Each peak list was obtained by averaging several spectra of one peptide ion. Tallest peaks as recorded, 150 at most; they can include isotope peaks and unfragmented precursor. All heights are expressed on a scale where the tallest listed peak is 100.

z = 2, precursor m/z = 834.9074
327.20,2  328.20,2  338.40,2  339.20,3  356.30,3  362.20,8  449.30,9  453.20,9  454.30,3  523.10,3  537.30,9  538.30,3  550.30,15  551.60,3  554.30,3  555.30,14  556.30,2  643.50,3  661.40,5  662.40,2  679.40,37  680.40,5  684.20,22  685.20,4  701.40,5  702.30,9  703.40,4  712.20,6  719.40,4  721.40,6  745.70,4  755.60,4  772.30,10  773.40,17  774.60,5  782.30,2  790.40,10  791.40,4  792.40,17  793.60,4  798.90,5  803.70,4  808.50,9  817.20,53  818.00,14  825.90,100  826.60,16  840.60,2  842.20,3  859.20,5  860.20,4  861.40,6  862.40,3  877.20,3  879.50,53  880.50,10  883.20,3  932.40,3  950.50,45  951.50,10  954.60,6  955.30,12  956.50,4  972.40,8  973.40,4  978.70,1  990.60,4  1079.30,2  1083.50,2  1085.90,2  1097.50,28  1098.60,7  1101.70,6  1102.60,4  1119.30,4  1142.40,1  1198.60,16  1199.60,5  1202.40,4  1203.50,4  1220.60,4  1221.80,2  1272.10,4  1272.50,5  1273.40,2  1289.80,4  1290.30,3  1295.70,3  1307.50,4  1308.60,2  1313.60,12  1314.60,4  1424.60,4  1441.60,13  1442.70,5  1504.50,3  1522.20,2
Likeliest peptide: QVQDTFASIETSSQK
ID confidence: very strong, 99%
Formula: C70H113N19O28; Monoisotopic mass: 1667.8002 Da; Explained intensity: 66%; Cleavages seen: 11 of 14; Source protein: V-type proton ATPase subunit G (vma10, O74174); Residues whose order the peaks leave open: Q1-V2, S13-K15
Peak assignments: 339.20 [b3-NH3] | 356.30 [b3] | 362.20 [y3] | 449.30 [y4] | 453.20 [b4-H2O] | 550.30 [y5] | 554.30 [b5-H2O] | 555.30 [b5-NH3] | 556.30 [b5-NH3 isotope] | 661.40 [y6-H2O] | 679.40 [y6] | 680.40 [y6 isotope] | 701.40 [b6-H2O] | 702.30 [b6-NH3] | 703.40 [b6-NH3 isotope] | 719.40 [b6] | 721.40 [y13^2] | 772.30 [b7-H2O] | 773.40 [b7-NH3] | 774.60 [b7-NH3 isotope] | 790.40 [b7] | 791.40 [b7 isotope] | 792.40 [y7] | 793.60 [y7 isotope] | 825.90 [precursor-H2O^2] | 861.40 [y8-H2O] | 879.50 [y8] | 880.50 [y8 isotope] | 932.40 [y9-H2O] | 950.50 [y9] | 951.50 [y9 isotope] | 972.40 [b9-H2O] | 990.60 [b9] | 1097.50 [y10] | 1098.60 [y10 isotope] | 1198.60 [y11] | 1199.60 [y11 isotope] | 1220.60 [b11] | 1295.70 [y12-H2O] | 1313.60 [y12] | 1314.60 [y12 isotope] | 1424.60 [y13-NH3] | 1441.60 [y13] | 1442.70 [y13 isotope]

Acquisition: Organism of origin: Schizosaccharomyces pombe. Fragmentation = CID. Fragment tolerance: 0.5 m/z.